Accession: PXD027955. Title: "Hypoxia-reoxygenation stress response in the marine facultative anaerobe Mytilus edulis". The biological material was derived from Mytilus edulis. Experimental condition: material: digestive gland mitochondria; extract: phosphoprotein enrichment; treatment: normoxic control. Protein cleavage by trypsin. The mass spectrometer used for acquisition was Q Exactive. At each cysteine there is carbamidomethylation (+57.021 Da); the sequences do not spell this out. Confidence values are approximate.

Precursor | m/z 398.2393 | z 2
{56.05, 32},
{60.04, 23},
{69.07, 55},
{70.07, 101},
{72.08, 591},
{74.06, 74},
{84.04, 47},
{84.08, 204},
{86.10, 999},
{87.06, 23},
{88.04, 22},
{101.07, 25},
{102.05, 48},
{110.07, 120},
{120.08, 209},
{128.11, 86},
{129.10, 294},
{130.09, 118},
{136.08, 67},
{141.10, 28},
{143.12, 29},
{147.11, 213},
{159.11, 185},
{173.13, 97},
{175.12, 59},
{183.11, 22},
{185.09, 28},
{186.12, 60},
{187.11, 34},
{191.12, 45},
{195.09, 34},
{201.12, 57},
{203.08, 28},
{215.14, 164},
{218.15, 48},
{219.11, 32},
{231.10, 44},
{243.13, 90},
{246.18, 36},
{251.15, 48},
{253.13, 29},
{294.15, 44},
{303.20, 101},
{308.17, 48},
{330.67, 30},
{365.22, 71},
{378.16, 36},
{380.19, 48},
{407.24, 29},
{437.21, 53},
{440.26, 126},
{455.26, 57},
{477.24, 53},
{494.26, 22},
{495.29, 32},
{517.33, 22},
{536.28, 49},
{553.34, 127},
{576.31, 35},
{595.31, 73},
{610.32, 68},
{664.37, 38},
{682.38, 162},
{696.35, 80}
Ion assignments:
m/z 147.11: y1 +K
m/z 246.18: y2 +V
m/z 303.20: y3 +G
m/z 440.26: y4 +H
m/z 553.34: y5 +I
m/z 682.38: y6 +E
m/z 243.13: b2 +IE
m/z 129.10: y1-H2O
m/z 130.09: y1-NH3
m/z 664.37: y6-H2O
m/z 215.14: a2
m/z 195.09: int(HG)
m/z 251.15: int(IH)
m/z 294.15: int(HGV)
m/z 308.17: int(IHG)
m/z 380.19: int(EIH)
m/z 407.24: int(IHGV)
m/z 437.21: int(EIHG)
m/z 72.08: V immonium
m/z 84.04: E-H2O immonium
m/z 84.08: K-NH3 immonium
m/z 86.10: L/I immonium
m/z 102.05: E immonium
m/z 110.07: H immonium
Match: IEIHGVK, probability 0.99
Modifications: none
Molecular formula: C36H62N10O10
Calculated mass: 794.4650 Da
Cleavages seen: 6 of 6
Precursor neutral mass: 794.464 Da
Order not fixed by the main ion series: none